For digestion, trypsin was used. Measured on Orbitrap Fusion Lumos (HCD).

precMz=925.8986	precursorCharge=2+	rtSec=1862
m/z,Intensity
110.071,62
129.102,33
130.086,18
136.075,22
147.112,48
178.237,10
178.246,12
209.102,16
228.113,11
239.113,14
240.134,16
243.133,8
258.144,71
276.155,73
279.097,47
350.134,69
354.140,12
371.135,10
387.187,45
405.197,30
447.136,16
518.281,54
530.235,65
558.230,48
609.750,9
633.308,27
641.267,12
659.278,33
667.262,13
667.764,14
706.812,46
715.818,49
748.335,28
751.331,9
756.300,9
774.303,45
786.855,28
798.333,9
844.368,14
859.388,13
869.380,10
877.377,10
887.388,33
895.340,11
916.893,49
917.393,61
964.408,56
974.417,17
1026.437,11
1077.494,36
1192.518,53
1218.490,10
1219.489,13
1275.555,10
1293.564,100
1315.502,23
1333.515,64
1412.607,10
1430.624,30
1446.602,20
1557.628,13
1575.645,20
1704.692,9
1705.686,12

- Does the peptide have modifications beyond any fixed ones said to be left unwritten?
  The answer is no.

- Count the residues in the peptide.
  It contains 16 residues.

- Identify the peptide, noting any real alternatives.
  YDAAHTDLSEDDLEEK - 99%

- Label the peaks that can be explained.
  Imm-H: 110.071
y1-H2O: 129.102
y1-NH3: 130.086
Imm-Y: 136.075
y1: 147.112
int(AH): 209.102
int(HT): 239.113
int(LE): 243.133
y2-H2O: 258.144
y2: 276.155
b2: 279.097
b3: 350.134
int(HTD): 354.140
y3-H2O: 387.187
y3: 405.197
int(SEDD): 447.136
y4: 518.281
a5: 530.235
b5: 558.230
b11++: 609.750
y5: 633.308
b6-H2O: 641.267
b6: 659.278
b12++: 667.262
b12++ isotope: 667.764
y12-H2O++: 706.812
y12++: 715.818
y6: 748.335
y13++: 751.331
b7-H2O: 756.300
b7: 774.303
y14++: 786.855
y15++: 844.368
a8: 859.388
b8-H2O: 869.380
y7: 877.377
b8: 887.388
prec-H2O++: 916.893
prec-NH3++: 917.393
y8: 964.408
b9: 974.417
y9: 1077.494
y10: 1192.518
b11: 1218.490
b11 isotope: 1219.489
y11-H2O: 1275.555
y11: 1293.564
b12-H2O: 1315.502
b12: 1333.515
y12-H2O: 1412.607
y12: 1430.624
b13: 1446.602
b14-H2O: 1557.628
b14: 1575.645
b15: 1704.692
b15 isotope: 1705.686